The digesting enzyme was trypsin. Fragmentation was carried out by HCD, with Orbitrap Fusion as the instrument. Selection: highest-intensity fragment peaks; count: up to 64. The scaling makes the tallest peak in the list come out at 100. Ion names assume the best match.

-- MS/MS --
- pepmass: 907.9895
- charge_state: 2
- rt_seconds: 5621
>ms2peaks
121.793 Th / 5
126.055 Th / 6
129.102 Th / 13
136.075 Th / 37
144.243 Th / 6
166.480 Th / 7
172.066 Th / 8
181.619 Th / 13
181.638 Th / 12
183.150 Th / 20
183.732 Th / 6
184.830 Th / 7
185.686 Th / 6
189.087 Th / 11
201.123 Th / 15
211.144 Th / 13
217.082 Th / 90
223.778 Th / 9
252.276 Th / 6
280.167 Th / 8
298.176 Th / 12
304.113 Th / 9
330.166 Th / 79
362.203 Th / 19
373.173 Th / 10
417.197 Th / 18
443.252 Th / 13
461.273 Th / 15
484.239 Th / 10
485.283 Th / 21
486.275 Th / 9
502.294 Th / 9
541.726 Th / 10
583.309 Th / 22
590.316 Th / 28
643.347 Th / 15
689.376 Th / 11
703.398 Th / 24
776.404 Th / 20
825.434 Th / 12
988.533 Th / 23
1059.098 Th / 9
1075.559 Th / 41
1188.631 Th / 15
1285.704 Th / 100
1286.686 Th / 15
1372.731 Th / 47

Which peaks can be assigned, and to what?
362.203,y(3)
461.273,y(4)
590.316,y(5)
703.398,y(6)
988.533,y(9)
1075.559,y(10)
1188.631,y(11)
1285.704,y(12)
643.347,y(12)(2+)
1372.731,y(13)
217.082,b(2)
330.166,b(3)
443.252,b(4)
129.102,y(1)-H2O
189.087,a(2)
183.150,int. PI-CO
201.123,int. LS
211.144,int. PI
280.167,int. LSP-H2O
298.176,int. LSP
373.173,int. SGEV
484.239,int. PISGE
583.309,int. PISGEV

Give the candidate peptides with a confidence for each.
SEILSPISGEVIEVNTK
P(correct): 99%
Alternatives: n/a

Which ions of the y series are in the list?
y3, y4, y5, y6, y9, y10, y11, y12 and y13.

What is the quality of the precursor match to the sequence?
Calculated m/z 907.9909 implies an error of -1.6 ppm.

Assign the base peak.
It is y(12) at m/z 1285.704: the last 12 residues (PISGEVIEVNTK), charge 1+.